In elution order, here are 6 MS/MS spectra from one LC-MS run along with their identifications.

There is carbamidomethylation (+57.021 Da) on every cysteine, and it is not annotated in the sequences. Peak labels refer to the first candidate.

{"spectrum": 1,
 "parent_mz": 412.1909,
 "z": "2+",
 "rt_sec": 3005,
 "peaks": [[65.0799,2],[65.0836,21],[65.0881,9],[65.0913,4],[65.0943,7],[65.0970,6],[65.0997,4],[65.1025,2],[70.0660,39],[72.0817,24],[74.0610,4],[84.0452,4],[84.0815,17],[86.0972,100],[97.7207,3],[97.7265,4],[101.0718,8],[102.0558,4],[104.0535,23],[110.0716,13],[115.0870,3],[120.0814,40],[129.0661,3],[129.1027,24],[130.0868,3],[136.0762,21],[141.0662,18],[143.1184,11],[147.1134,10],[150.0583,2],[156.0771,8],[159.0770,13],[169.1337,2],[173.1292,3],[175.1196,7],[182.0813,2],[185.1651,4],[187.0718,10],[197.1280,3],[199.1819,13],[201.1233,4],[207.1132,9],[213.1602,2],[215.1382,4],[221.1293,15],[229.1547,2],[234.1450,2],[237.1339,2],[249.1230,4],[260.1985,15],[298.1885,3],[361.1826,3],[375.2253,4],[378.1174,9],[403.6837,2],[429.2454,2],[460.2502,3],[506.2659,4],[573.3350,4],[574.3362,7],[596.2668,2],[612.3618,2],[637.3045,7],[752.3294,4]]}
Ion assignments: y1 +K (147.1134), y2 +L (260.1985), y3 +D (375.2253), y4 +M (506.2659), y5 +M (637.3045), y6 +D (752.3294), b2 +AD (187.0718), y1-H2O (129.1027), y1-NH3 (130.0868), a2 (159.0770), DMM internal (378.1174), imm(K-NH3) (84.0815), imm(L/I) (86.0972), imm(M) (104.0535)
Candidate: ADMMDLK [very likely]
Elemental formula: C33H58N8O12S2 | Calculated mass: 822.3616 Da | Error: +6.9 ppm | Intensity explained: 40% | Source protein: Peptidase S1 domain-containing protein (NEMVEDRAFT_v1g236044, A7SX50) | Residues whose order the peaks leave open: none

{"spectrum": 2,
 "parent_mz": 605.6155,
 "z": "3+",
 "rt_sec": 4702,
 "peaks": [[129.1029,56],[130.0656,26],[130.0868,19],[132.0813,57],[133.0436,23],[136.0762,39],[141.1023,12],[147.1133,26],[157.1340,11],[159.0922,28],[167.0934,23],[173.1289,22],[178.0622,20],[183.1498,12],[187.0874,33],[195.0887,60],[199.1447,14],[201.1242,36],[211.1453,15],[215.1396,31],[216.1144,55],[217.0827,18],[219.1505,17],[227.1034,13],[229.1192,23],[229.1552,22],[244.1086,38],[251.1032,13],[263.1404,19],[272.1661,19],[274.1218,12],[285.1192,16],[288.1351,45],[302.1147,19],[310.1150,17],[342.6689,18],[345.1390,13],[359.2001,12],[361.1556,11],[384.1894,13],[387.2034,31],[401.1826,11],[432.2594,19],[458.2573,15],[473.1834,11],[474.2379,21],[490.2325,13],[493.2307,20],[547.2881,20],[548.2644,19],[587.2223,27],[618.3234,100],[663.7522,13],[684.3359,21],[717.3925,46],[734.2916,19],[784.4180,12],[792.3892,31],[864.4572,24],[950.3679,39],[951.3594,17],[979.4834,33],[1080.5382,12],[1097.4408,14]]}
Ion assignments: y1 +K (147.1133), y3 +RE (432.2594), y4 +D (547.2881), y5 +A (618.3234), y6 +V (717.3925), y6++ (359.2001), y7 +F (864.4572), y8 +D (979.4834), y9 +T (1080.5382), b2 +GH (195.0887), b3 +D (310.1150), b4 +Y (473.1834), b5 +N (587.2223), b6 +F (734.2916), b8 +TD (950.3679), b9 +F (1097.4408), y1-H2O (129.1029), y1-NH3 (130.0868), a2 (167.0934), DRE internal (401.1826), imm(Y) (136.0762)
Candidate: GHDYNFTDFVADREK at M+1 [near certain]
Elemental formula: C80H112N22O27 | Calculated mass: 1812.8067 Da | Intensity explained: 40% | Residues whose order the peaks leave open: G1-H2, R13-E14

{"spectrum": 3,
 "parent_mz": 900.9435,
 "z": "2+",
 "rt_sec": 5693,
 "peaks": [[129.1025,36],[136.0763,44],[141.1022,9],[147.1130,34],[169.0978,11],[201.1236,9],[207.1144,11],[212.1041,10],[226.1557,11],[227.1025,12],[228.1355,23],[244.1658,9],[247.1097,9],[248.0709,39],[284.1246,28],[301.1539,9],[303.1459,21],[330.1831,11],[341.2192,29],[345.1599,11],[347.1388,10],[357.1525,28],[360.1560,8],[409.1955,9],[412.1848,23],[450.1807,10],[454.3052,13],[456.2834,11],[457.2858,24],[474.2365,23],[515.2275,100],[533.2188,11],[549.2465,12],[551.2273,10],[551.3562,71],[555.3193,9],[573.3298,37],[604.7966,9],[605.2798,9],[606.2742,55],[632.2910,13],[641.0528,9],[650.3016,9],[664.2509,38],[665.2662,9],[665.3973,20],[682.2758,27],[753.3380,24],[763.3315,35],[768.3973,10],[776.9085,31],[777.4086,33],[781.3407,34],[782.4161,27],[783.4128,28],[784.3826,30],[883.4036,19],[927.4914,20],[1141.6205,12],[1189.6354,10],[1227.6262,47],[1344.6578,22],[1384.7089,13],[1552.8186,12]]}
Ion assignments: y1 +K (147.1130), y4 +PPL (454.3052), y5 +P (551.3562), y6 +N (665.3973), y8 +DF (927.4914), y10 +TL (1141.6205), y12 +DQ (1384.7089), y14 +PA (1552.8186), y14++ (776.9085), b2 +SC (248.0709), y1-H2O (129.1025), y14-NH3++ (768.3973), y14++ iso1 (777.4086)
Candidate: SCPADQTLDFNPPPLK at M+1 [near certain]
Elemental formula: C79H122N20O26S | Calculated mass: 1798.8560 Da | Intensity explained: 25% | Source protein: Sushi, von Willebrand factor type A, EGF and pentraxin domain-containing protein 1 (NEMVEDRAFT_v1g79796, A7RFK1) | Residues whose order the peaks leave open: S1-C2, P3-A4, D5-Q6, T7-L8, D9-F10, P13-L15

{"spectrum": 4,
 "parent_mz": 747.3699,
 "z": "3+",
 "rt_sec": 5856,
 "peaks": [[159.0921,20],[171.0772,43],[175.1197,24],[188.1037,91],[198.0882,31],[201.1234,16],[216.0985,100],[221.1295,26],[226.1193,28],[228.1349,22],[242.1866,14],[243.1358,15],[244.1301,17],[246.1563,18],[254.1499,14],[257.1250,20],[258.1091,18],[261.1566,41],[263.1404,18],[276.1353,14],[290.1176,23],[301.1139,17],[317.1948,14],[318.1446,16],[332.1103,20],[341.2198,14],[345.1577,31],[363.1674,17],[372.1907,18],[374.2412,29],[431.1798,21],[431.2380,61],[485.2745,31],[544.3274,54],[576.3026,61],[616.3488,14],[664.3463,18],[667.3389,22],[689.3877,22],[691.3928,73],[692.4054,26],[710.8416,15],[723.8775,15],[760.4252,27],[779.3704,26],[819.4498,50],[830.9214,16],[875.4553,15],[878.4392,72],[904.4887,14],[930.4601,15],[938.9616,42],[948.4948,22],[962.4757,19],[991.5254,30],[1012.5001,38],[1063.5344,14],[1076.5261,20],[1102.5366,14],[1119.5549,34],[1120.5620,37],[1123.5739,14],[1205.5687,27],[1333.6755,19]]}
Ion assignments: y2 +NK (261.1566), y3 +L (374.2412), y5 +SD (576.3026), y6 +I (689.3877), y7 +A (760.4252), y8 +D (875.4553), y9 +S (962.4757), y10 +N (1076.5261), y11 +E (1205.5687), y12 +K (1333.6755), y12++ (667.3389), y13++ +L (723.8775), y15++ +DV (830.9214), y17++ +SE (938.9616), y18++ +F (1012.5001), b2 +NT (216.0985), b3 +F (363.1674), y2-NH3 (244.1301), y17-NH3++ (930.4601), b2-H2O (198.0882), b3-H2O (345.1577), a2 (188.1037), IS internal (201.1234), LN internal (228.1349), LK internal (242.1866), SED internal (332.1103), KEN internal (372.1907), SEDV internal (431.1798), LKEN internal (485.2745)
Candidate: NTFSEDVLKENSDAISDLNK at M+1 [near certain]
Elemental formula: C94H151N25O38 | Calculated mass: 2238.0652 Da | Intensity explained: 48% | Source protein: BRO1 domain-containing protein (NEMVEDRAFT_v1g181204, A7RRP2) | Residues whose order the peaks leave open: N1-T2, S4-E5, D6-V7, S16-D17, N19-K20

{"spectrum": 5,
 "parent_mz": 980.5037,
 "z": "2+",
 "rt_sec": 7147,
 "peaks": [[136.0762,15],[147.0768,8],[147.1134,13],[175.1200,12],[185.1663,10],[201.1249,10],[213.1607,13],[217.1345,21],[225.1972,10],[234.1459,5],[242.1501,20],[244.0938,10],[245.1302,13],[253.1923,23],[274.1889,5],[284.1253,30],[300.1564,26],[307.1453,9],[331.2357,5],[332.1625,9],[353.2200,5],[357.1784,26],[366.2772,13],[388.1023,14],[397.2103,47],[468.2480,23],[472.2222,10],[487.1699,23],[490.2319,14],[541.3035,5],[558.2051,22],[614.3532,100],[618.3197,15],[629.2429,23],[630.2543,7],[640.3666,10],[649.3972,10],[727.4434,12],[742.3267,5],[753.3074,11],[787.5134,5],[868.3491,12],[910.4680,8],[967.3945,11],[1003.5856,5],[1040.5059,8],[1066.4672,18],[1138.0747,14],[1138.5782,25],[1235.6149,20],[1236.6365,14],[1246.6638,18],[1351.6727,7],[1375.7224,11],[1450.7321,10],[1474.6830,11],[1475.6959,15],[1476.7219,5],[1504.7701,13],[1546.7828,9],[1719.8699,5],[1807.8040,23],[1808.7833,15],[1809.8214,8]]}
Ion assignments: y1 +K (147.1134), y7 (787.5134), y9 +TD (1003.5856), y12 +GGE (1246.6638), y13 +E (1375.7224), y14 +E (1504.7701), b2 +LQ (242.1501), b3 +D (357.1784)
Candidate: LQDVEEGGETDFPLLGIK [very likely]
Elemental formula: C87H138N20O31 | Calculated mass: 1958.9837 Da | Error: +4.7 ppm | Intensity explained: 12% | Source protein: Fe2OG dioxygenase domain-containing protein (NEMVEDRAFT_v1g238375, A7RHU1) | Residues whose order the peaks leave open: L1-Q2, G7-E9, T10-D11, F12-I17

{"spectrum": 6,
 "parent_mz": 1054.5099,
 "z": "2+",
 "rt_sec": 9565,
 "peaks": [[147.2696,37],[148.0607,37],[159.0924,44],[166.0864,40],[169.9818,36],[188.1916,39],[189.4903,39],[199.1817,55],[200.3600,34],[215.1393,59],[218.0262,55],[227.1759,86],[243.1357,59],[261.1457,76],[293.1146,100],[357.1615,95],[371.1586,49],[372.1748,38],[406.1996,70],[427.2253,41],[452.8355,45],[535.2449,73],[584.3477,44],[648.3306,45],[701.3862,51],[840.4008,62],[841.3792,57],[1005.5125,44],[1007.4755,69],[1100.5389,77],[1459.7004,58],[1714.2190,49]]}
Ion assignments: y1 +E (148.0607), y2 +L (261.1457), y10 (1100.5389), y13 +PDF (1459.7004), b2 +YE (293.1146), b3 +L (406.1996), b4 +E (535.2449), b5 +L (648.3306), b8 +PDF (1007.4755), y2-H2O (243.1357), PCV internal (357.1615), PGTD internal (371.1586)
Candidate: YELELPDFPGTDPCVLLE at M+1 [very likely]
Elemental formula: C96H143N19O32S | Calculated mass: 2105.9867 Da | Intensity explained: 46% | Source protein: NAD(P)H-hydrate epimerase (v1g228490, A7RPT4) | Residues whose order the peaks leave open: Y1-E2, P6-F8, P9-L16

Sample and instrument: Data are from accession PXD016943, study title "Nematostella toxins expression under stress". The analysed material came from Nematostella vectensis. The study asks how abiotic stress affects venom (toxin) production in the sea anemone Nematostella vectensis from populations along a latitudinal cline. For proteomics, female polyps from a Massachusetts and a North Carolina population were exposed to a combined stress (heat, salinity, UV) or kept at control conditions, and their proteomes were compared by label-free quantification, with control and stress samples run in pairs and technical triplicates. The sample: material: whole polyps (3 females pooled); strain: North Carolina population; treatment: control (20 °C, normal conditions). The protein sample was treated with trypsin for digestion. The fragmentation method was HCD, and the measurements were made on Q Exactive.